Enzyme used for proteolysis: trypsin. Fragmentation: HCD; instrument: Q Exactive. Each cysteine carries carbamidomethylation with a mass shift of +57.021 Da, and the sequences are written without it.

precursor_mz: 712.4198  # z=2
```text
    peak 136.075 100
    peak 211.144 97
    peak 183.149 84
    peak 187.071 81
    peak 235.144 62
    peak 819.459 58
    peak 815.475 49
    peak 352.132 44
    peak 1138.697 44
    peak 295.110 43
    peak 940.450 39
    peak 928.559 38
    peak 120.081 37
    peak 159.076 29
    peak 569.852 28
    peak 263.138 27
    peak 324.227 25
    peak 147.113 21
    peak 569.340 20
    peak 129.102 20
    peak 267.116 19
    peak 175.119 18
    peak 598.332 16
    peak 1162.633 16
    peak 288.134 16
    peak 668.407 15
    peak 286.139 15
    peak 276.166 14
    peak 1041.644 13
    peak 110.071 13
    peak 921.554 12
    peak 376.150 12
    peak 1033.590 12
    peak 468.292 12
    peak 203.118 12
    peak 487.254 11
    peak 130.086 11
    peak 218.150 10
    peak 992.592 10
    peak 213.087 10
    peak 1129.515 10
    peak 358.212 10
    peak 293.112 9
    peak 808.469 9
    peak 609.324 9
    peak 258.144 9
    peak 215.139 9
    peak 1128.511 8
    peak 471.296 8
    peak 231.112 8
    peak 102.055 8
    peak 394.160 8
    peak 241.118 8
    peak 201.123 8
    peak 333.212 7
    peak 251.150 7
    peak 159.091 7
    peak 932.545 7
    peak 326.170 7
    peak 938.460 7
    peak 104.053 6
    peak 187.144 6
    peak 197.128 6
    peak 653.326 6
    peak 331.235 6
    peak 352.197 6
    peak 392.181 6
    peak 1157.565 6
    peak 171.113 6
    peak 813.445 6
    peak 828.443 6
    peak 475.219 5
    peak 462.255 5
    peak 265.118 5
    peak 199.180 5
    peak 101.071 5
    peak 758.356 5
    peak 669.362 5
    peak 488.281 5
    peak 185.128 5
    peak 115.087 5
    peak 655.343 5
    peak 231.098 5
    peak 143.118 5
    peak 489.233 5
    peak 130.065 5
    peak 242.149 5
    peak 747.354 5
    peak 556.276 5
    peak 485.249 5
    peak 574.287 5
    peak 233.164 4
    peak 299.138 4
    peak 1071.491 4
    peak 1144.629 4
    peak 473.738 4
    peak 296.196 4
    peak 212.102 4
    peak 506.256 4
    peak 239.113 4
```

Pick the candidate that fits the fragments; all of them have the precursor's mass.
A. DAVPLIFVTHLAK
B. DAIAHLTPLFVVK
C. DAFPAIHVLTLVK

DAVPLIFVTHLAK (A). Matched b and y ions: 13 for A, 2 for B and 2 for C.

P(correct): 0.99
Peaks accounted for: 110.07 [immonium H], 120.08 [immonium F], 129.10 [y1-H2O], 130.09 [y1-NH3], 147.11 [y1], 159.08 [a2], 187.07 [b2], 201.12 [y2-NH3], 218.15 [y2], 258.14 [a3], 286.14 [b3], 324.23 [PLI internal], 331.24 [y3], 352.20 [THL internal], 468.29 [y4], 471.30 [PLIF internal], 485.25 [FVTH internal], 569.34 [y5], 569.85 [y10^2+], 668.41 [y6], 815.48 [y7], 928.56 [y8], 1041.64 [y9], 1138.70 [y10]
Apparently also in the isolation window: VYETLPLFESVK (2+), giving 263.14 [b2], 333.21 [y3], 392.18 [b3], 462.26 [y4], 609.32 [y5], 819.46 [y7], 932.55 [y8], 1033.59 [y9], 1162.63 [y10]